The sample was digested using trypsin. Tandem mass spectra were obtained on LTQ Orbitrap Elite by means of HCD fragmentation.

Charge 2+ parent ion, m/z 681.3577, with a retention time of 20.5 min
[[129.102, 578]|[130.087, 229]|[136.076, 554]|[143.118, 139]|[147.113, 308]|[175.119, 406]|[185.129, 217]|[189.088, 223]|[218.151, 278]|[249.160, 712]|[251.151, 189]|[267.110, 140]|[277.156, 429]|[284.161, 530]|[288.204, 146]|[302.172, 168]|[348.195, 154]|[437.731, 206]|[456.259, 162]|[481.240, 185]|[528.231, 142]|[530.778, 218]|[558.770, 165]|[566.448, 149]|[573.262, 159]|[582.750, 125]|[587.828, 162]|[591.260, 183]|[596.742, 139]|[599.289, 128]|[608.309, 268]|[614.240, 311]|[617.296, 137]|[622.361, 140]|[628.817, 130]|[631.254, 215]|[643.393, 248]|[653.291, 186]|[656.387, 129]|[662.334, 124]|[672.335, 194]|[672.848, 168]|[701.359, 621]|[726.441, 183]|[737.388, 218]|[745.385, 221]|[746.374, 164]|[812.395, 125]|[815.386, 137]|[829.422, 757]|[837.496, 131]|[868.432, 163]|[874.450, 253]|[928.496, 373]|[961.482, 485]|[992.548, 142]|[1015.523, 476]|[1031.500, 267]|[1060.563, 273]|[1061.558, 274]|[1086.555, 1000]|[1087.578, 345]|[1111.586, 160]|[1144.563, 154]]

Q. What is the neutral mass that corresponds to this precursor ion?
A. Take the m/z, subtract 1.00728, multiply what remains by 2, and you get 1360.701 Da.

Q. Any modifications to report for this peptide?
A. No, none to report.

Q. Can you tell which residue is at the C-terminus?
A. K, lysine.

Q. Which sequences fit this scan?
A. STIVSHDAGYIAK
Posterior probability: 99%
Next best: none close

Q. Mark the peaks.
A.
  129.102 y1-18
  130.087 y1-17
  136.076 imm. Y
  147.113 y1
  189.088 b2
  218.151 y2
  284.161 b3-18
  302.172 b3
  348.195 YIA internal
  437.731 y8^2
  481.240 y9^2
  530.778 y10^2
  608.309 b12^2
  622.361 y6
  672.848 precursor-17^2
  737.388 y7
  868.432 b9
  874.450 y8
  961.482 y9
  1031.500 b10
  1060.563 y10
  1061.558 y10 M+1
  1144.563 b11

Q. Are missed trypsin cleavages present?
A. Count: 0.

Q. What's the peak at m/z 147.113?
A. mz=147.113; ion=y1; description=the last residue (K), charge 1+

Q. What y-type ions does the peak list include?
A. y1, y2, y6, y7, y8, y9 and y10.

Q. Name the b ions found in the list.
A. b2, b3, b9, b10, b11 and b12.